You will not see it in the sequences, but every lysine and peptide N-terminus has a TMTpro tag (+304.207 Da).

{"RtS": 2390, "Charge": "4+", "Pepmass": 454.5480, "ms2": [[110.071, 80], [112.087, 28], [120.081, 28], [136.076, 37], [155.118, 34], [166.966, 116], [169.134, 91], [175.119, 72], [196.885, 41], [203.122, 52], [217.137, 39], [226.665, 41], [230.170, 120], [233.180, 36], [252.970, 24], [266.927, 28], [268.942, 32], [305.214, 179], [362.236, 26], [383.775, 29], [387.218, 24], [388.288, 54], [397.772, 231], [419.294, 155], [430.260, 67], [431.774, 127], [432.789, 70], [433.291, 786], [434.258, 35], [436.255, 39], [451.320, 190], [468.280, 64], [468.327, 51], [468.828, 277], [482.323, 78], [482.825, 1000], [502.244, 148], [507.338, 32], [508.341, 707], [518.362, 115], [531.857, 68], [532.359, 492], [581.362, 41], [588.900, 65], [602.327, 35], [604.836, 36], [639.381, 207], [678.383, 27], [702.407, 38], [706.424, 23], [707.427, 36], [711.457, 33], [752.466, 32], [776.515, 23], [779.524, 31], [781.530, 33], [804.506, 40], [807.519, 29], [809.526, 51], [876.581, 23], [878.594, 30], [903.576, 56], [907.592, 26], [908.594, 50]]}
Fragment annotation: intact tag 305.214 | b1 362.236 | b2++ 397.772 | b3++ 433.291 | y1 451.320 | b4++ 482.825 | y2 508.341 | b5++ 532.359 | b6++ 588.900 | y3 639.381 | y4 752.466
Ranking: {"GKAVVLMGK": "confident, 99%"}
Molecular formula: C64[13C]21H150N14[15N]6O19S | Precursor mass error: -0.2 ppm | Source protein: Large ribosomal subunit protein uL10 (RPLP0, P05388) | Location: 49-57 | Measured neutral mass: 1814.163 Da

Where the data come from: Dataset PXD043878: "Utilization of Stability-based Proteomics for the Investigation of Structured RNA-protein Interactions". Sample source (organism): Homo sapiens. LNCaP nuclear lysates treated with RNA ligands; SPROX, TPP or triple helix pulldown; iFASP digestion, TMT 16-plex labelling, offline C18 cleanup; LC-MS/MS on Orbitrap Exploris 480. The sample: strain: LNCaP; material: nuclear lysate. Peptides were produced with trypsin as the protease. The spectra come from Orbitrap Exploris 480, and fragmentation was by HCD.